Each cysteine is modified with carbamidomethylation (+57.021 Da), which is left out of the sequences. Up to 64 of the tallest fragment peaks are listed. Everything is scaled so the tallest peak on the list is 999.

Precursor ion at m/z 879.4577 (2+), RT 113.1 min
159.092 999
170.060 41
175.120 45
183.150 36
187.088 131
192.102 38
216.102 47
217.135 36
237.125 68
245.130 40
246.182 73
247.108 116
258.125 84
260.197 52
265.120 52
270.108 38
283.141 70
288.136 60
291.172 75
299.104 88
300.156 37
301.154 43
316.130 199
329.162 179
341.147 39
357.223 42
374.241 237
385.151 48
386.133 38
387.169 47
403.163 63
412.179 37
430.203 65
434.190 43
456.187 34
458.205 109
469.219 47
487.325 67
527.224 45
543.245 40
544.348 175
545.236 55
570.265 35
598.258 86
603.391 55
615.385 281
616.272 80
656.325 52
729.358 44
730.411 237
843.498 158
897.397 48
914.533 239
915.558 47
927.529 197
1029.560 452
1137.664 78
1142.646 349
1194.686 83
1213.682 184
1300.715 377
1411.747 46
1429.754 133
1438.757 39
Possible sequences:
- AAWESALDALDAGINLK (99%)
Modified residues: none | Elemental formula: C78H124N20O26 | Calculated monoisotopic mass: 1756.8996 Da | Matched intensity: 71% | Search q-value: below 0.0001 | Protein match: Myrosinase 1-like (A0A8R2C5V9) | Location: 420-436 | Taxon: Bombyx mori | Measured neutral mass: 1756.901 Da | Order not shown by the fragments: A1-W3, L16-K17
Annotated peaks: 159.09 (imm W), 258.13 (int(AW)), 260.20 (y2), 288.14 (int(WE-CO)), 300.16 (int(ALD)), 316.13 (int(WE)), 329.16 (b3), 374.24 (y3), 385.15 (int(WES-H2O)), 387.17 (int(AWE)), 403.16 (int(WES)), 458.21 (b4), 487.33 (y4), 527.22 (b5-H2O), 544.35 (y5), 545.24 (b5), 598.26 (b6-H2O), 615.39 (y6), 616.27 (b6), 729.36 (b7), 730.41 (y7), 843.50 (y8), 914.53 (y9), 1029.56 (y10), 1142.65 (y11), 1213.68 (y12), 1300.72 (y13), 1411.75 (y14-H2O), 1429.75 (y14)

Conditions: The sample was sourced from Bombyx mori. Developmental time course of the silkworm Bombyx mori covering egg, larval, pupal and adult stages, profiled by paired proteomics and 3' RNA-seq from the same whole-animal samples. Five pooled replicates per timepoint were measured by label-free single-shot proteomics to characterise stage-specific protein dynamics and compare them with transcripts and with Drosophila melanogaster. Experimental condition: material: whole animal; time: pupa, day 3 post-pupation; stage: pupa. The peptides result from digestion with trypsin. Tandem mass spectra were obtained on Orbitrap Exploris 480 by means of HCD fragmentation.